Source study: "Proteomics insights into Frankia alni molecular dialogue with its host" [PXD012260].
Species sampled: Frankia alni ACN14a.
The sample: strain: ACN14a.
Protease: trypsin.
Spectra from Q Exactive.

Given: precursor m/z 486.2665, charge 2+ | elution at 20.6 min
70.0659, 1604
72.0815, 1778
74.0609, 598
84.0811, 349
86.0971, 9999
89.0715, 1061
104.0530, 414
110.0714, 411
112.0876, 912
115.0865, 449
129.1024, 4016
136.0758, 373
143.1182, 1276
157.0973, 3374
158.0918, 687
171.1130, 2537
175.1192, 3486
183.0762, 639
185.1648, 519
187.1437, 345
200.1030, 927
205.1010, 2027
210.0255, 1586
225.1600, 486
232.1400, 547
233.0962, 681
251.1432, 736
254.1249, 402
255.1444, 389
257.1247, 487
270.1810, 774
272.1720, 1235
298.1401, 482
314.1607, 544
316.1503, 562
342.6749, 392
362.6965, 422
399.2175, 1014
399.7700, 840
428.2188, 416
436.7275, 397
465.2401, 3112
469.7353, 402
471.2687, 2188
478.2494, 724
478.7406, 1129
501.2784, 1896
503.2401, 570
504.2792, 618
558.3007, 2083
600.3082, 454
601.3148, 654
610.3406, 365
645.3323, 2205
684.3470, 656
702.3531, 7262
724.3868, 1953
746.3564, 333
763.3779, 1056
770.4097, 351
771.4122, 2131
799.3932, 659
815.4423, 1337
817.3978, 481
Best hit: GVIGSGPTAGR - 0.99
Formula: C40H70N14O14; Precursor mass error: -1.2 ppm; Matched intensity: 60%; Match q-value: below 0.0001; Protein's organism: Frankia alni; Precursor neutral mass: 970.518 Da; Order taken from the database: G1-V2, P7-A9
Peak labels: 70.0659 is immonium P | 72.0815 is immonium V | 74.0609 is immonium T | 86.0971 is immonium L/I | 112.0876 is immonium R-NH3 | 129.1024 is a(2)+ | 143.1182 is internal-IG-CO | 157.0973 is b(2)+ | 158.0918 is y(1)-NH3+ | 171.1130 is internal-IG | 175.1192 is y(1)+ | 232.1400 is y(2)+ | 251.1432 is y(5)++ | 270.1810 is b(3)+ | 314.1607 is y(7)-H2O++ | 342.6749 is y(8)-H2O++ | 399.2175 is y(9)-H2O++ | 501.2784 is y(5)+ | 558.3007 is y(6)+ | 645.3323 is y(7)+ | 684.3470 is y(8)-H2O+ | 702.3531 is y(8)+ | 815.4423 is y(9)+